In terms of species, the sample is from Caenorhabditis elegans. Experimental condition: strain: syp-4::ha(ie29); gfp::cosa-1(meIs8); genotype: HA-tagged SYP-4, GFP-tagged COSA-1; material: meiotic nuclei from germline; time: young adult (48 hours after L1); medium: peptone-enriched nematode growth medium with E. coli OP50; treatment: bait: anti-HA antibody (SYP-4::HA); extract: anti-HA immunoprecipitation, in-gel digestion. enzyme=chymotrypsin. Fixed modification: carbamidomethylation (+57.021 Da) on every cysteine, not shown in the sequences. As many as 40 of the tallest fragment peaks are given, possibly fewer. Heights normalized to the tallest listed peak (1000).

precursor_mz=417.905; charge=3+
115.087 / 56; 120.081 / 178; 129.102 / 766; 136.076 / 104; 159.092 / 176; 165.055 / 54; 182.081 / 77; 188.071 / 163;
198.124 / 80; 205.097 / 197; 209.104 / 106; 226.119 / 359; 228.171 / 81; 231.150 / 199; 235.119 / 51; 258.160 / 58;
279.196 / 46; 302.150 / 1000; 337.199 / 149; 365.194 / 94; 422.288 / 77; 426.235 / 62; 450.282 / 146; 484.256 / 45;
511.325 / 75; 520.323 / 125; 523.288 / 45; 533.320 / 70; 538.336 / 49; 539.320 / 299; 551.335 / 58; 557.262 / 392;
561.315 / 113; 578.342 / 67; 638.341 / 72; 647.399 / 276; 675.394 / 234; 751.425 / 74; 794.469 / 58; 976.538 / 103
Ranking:
#1 KFPQIKAHPW: 0.99
Modified residues: none
Formula: C62H90N16O12
Calculated mass: 1250.6924 Da
Bonds covered: 5 of 9
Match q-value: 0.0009
Measured neutral mass: 1250.693 Da
Residues whose order the peaks leave open: K1-F2, P3-Q4, K6-H8
Fragment ions: 302.15 = y2; 675.39 = int PQIKAH; 205.10 = y1; 120.08 = immonium F; 159.09 = immonium W; 337.20 = int KAH; 450.28 = int IKAH; 976.54 = y8; 751.43 = y6; 638.34 = y5; 258.16 = b2-H2O; 538.34 = int PQIKA; 484.26 = b4-NH3